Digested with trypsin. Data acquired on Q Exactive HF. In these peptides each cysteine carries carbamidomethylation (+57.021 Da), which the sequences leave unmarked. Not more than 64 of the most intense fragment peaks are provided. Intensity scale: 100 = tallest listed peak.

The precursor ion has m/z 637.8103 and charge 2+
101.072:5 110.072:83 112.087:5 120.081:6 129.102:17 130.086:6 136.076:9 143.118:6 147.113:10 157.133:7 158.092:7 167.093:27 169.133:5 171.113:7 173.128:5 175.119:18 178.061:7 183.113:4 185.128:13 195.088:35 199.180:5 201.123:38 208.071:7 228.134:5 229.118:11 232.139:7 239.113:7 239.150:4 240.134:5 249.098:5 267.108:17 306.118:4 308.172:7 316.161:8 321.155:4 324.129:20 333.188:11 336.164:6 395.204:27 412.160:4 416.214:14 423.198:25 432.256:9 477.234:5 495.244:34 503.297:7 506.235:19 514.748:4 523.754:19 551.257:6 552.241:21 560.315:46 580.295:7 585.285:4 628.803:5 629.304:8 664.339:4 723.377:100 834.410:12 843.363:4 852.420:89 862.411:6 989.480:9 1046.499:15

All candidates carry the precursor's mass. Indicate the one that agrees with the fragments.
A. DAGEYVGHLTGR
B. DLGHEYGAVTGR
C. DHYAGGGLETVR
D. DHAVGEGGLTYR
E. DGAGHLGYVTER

Candidate B. Matched b and y ions by option: 4 for A, 17 for B, 2 for C, 5 for D and 3 for E.

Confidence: 99%
Fragment assignments: 110.07: H immonium; 112.09: R-NH3 immonium; 136.08: Y immonium; 143.12: internal LG-CO; 158.09: y1-NH3+; 167.09: internal GH-CO; 171.11: internal LG; 175.12: y1+; 195.09: internal GH; 201.12: a2+; 228.13: internal GAV; 229.12: b2+; 232.14: y2+; 239.11: internal HE-CO; 249.10: internal HE-H2O; 267.11: internal HE; 306.12: internal GHE-H2O; 308.17: internal LGH; 316.16: y3-NH3+; 324.13: internal GHE; 333.19: y3+; 395.20: a4+; 423.20: b4+; 432.26: y4+; 495.24: y9++; 503.30: y5+; 514.75: y10-H2O++; 523.75: y10++; 552.24: b5+; 560.32: y6+; 580.30: y11++; 628.80: precursor-H2O++; 723.38: y7+; 834.41: y8-H2O+; 843.36: b8+; 852.42: y8+; 989.48: y9+; 1046.50: y10+